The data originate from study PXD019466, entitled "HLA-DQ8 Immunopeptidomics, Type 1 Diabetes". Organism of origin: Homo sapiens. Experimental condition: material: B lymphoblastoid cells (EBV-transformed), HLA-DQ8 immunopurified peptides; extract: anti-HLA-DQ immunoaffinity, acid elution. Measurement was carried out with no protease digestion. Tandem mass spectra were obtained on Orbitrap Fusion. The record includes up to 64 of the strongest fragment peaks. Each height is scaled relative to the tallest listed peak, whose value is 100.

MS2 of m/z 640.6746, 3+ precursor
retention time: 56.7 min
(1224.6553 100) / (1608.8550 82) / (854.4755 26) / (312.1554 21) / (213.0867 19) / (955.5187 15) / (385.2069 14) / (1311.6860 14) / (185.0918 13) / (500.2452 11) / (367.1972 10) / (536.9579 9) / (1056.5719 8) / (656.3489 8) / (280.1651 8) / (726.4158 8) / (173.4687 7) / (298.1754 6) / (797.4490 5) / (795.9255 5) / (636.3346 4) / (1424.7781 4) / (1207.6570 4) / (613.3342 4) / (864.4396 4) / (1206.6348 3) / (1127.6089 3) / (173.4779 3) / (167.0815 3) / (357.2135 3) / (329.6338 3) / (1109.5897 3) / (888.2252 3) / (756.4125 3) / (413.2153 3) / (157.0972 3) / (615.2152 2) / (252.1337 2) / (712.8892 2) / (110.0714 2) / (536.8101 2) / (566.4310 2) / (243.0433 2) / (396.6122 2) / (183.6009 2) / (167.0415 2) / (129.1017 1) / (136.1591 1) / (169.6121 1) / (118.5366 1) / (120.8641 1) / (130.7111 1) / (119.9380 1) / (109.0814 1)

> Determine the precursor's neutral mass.
Result 1919.002 Da; calc: (m/z − 1.00728) × 3.

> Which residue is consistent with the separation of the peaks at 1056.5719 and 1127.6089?
The residue mass of alanine (A) is 71.0371, which matches the gap of 71.0370.

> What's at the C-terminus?
Lysine, i.e. K.

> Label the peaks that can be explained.
413.22 -> y3 +HEK, 500.25 -> y4 +S, 613.33 -> y5 +I, 726.42 -> y6 +L, 797.45 -> y7 +A, 854.48 -> y8 +G, 955.52 -> y9 +T, 1056.57 -> y10 +T, 1127.61 -> y11 +A, 1224.66 -> y12 +P, 1311.69 -> y13 +S, 656.35 -> y13^2, 1424.78 -> y14 +L, 712.89 -> y14^2, 756.41 -> y15^2 +S, 1608.86 -> y16 +P, 536.96 -> y16^3, 213.09 -> b2 +DP, 312.16 -> b3 +V, 864.44 -> b9, 129.10 -> y1-H2O, 1109.59 -> y11-H2O, 1206.63 -> y12-H2O, 795.93 -> y16-H2O^2, 185.09 -> a2, 280.17 -> int. PSL-H2O, 298.18 -> int. PSL, 385.21 -> int. PSLS, 110.07 -> imm H

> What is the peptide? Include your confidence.
DPVPSLSPATTGALISHEK
Est. probability: 99%